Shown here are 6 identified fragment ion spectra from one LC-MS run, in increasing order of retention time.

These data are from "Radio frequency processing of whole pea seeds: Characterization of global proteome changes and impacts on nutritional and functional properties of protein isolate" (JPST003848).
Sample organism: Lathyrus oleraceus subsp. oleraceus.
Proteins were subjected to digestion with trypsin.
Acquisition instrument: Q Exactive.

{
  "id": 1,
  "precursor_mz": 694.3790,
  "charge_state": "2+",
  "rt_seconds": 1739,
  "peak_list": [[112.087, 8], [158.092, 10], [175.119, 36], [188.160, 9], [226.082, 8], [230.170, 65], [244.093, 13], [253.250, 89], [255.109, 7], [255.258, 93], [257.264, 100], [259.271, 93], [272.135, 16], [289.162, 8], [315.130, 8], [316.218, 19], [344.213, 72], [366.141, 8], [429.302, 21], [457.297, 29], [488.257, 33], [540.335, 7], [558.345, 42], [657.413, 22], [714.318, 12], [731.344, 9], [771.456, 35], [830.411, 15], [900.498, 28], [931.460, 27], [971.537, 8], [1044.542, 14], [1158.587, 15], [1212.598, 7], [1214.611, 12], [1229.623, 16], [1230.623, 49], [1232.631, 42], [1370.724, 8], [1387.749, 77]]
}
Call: (tmt)-NITVNEAQNR
Match confidence: 99%
Labelled peaks:
175.119 y1
289.162 y2
488.257 y4
731.344 y6
830.411 y7
931.460 y8
1044.542 y9
344.213 b1
457.297 b2
558.345 b3
657.413 b4
771.456 b5
900.498 b6
971.537 b7
158.092 y1-NH3
272.135 y2-NH3
714.318 y6-NH3
540.335 b3-H2O
316.218 a1
429.302 a2
1387.749 precursor
315.130 internal-NEA
112.087 imm R-NH3
230.170 cleaved tag

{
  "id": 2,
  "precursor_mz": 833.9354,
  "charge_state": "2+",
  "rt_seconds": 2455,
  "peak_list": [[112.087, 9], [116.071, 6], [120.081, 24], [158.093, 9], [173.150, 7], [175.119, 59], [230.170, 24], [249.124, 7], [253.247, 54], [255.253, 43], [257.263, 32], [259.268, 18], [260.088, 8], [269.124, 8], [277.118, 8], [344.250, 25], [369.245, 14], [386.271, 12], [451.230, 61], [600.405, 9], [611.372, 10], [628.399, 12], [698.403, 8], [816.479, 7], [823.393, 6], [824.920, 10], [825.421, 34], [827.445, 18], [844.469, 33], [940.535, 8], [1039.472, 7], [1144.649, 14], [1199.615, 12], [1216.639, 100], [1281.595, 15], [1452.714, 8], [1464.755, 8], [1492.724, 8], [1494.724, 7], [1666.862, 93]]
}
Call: (tmt)-RLESEISGDFER
Match confidence: 90%
Labelled peaks:
175.119 y1
451.230 y3
823.393 y7
1039.472 y9
1281.595 y11
386.271 b1
628.399 b3
844.469 b5
1216.639 b9
158.093 y1-NH3
611.372 b3-NH3
698.403 b4-NH3
827.445 b5-NH3
940.535 b6-NH3
1199.615 b9-NH3
600.405 a3
816.479 a5
824.920 precursor-H2O^2
825.421 precursor-NH3^2
1666.862 precursor
249.124 internal-FE-CO
260.088 internal-SGD
277.118 internal-FE
112.087 imm R-NH3
120.081 imm F
230.170 cleaved tag

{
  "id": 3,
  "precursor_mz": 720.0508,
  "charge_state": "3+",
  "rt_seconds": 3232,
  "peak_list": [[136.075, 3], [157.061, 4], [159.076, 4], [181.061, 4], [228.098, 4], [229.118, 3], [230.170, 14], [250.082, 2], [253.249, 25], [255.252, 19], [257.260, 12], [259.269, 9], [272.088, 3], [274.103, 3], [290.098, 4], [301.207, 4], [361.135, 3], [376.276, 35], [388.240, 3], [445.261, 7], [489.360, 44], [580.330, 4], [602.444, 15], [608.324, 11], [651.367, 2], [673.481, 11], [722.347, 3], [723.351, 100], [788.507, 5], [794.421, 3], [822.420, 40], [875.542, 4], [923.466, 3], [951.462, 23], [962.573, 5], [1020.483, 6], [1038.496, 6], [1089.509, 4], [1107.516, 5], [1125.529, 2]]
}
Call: (tmt)-ASGYDVESSASSDAILK(tmt)
Match confidence: 99%
Labelled peaks:
376.276 y1
489.360 y2
602.444 y3
673.481 y4
788.507 y5
875.542 y6
962.573 y7
301.207 b1
388.240 b2
445.261 b3
608.324 b4
723.351 b5
822.420 b6
951.462 b7
1038.496 b8
1125.529 b9
1020.483 b8-H2O
1107.516 b9-H2O
580.330 a4
794.421 a6
923.466 a7
159.076 internal-SA
229.118 internal-VE
272.088 internal-SSD-H2O
274.103 internal-SDA
290.098 internal-SSD
361.135 internal-ASSD
136.075 imm Y
230.170 cleaved tag

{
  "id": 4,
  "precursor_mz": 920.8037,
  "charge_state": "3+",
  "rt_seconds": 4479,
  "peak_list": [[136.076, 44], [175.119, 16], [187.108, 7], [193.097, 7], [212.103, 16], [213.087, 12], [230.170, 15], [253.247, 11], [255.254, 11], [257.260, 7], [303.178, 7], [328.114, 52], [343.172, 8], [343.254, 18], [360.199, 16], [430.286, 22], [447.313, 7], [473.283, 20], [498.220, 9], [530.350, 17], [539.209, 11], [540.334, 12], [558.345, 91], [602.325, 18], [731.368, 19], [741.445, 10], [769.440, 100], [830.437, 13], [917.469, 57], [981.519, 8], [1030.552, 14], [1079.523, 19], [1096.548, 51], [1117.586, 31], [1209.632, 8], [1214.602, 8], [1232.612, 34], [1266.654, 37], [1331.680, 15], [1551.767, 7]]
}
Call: (tmt)-LSQPNPDDLGYVDSISVEEIGGAR
Match confidence: 99%
Labelled peaks:
175.119 y1
303.178 y3
360.199 y4
473.283 y5
602.325 y6
731.368 y7
830.437 y8
917.469 y9
1030.552 y10
1117.586 y11
1232.612 y12
1331.680 y13
1551.767 y15
343.254 b1
430.286 b2
558.345 b3
769.440 b5
981.519 b7
1096.548 b8
1209.632 b9
1266.654 b10
343.172 y4-NH3
1214.602 y12-H2O
540.334 b3-H2O
1079.523 b8-NH3
530.350 a3
741.445 a5
187.108 internal-SV
212.103 internal-PN
213.087 internal-PD
328.114 internal-PDD
498.220 internal-PDDLG
539.209 internal-PNPDD
136.076 imm Y
230.170 cleaved tag

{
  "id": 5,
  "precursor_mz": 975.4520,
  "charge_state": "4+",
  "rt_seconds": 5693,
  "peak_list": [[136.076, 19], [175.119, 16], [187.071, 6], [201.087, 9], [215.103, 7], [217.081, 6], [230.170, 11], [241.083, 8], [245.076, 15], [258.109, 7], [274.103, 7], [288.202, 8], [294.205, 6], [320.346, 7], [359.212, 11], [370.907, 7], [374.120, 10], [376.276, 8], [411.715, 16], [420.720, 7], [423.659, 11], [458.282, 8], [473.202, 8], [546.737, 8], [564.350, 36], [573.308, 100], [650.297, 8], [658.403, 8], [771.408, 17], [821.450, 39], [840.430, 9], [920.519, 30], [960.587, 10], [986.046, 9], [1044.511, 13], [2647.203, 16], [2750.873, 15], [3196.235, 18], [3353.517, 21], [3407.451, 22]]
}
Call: (tmt)-EVDPTSGEAEDDGVEDEYQLEDLDVVAADYILR
Match confidence: 90%
Labelled peaks:
175.119 y1
288.202 y2
564.350 y4
821.450 y7
920.519 y8
359.212 b1
458.282 b2
573.308 b3
771.408 b5
1044.511 b8
840.430 b6-H2O
187.071 internal-GE
201.087 internal-EA
215.103 internal-VD
217.081 internal-ED-CO
245.076 internal-ED
258.109 internal-GEA
274.103 internal-SGE
374.120 internal-EDE
136.076 imm Y
230.170 cleaved tag

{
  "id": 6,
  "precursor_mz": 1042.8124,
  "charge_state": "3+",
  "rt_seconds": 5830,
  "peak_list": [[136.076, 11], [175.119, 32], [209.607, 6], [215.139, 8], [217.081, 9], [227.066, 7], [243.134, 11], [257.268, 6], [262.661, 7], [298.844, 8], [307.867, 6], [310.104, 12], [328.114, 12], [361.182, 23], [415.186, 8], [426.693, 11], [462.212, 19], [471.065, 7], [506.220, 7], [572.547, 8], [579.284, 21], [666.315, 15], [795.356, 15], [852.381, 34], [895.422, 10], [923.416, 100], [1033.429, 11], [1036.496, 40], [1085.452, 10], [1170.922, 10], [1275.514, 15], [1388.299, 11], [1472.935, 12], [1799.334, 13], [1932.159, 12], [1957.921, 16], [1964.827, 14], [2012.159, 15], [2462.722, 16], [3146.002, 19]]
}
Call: [+229.1629]-SC[+45.9877]ISEGAIIEDTLLMGADYYETDADR
Match confidence: 90%
Labelled peaks:
175.119 y1
361.182 y3
1275.514 y11
579.284 b3
666.315 b4
795.356 b5
852.381 b6
923.416 b7
1036.496 b8
895.422 a7
215.139 internal-TL
217.081 internal-SE
243.134 internal-IE
136.076 imm Y